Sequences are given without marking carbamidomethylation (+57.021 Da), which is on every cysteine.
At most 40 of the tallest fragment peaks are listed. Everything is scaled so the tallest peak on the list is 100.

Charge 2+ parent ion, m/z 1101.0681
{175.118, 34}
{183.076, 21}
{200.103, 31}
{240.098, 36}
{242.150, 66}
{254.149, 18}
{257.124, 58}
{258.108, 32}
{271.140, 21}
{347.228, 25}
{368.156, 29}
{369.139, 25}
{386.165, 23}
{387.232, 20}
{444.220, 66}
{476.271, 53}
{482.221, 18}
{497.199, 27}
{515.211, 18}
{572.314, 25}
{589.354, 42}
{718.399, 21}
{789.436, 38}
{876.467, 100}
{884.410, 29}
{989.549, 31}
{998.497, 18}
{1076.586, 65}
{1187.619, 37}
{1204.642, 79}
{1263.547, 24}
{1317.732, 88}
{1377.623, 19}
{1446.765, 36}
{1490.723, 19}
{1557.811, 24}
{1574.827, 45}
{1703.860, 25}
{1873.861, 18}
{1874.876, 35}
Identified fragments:
- 347.228: y3+
- 476.271: y4+
- 589.354: y5+
- 718.399: y6+
- 789.436: y7+
- 876.467: y8+
- 989.549: y9+
- 1076.586: y10+
- 1204.642: y11+
- 1317.732: y12+
- 1446.765: y13+
- 1574.827: y14+
- 1703.860: y15+
- 242.150: b2+
- 884.410: b7+
- 1187.619: y11-NH3+
- 1557.811: y14-NH3+
- 240.098: int. QE-H2O
- 257.124: int. QQ
- 258.108: int. QE
- 368.156: int. QQE-H2O
- 386.165: int. QQE
- 515.211: int. QEQE
First choice: LQQQEQEIQSLSAEIESLK (0.99)
Mods: none | Theoretical neutral mass: 2200.1223 Da | Error: -0.3 ppm | Species: Dicentrarchus labrax | Precursor neutral mass: 2200.122 Da | Order taken from the database: L1-Q2, S17-K19

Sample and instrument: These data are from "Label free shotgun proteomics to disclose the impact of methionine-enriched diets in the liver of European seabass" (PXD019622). Source organism: Dicentrarchus labrax. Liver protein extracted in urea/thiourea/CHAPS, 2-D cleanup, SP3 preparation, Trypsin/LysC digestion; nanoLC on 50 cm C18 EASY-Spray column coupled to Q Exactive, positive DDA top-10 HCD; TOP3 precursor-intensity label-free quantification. Experimental condition: material: liver; time: 85 days of feeding. The protease used was trypsin. Instrument of acquisition: Q Exactive.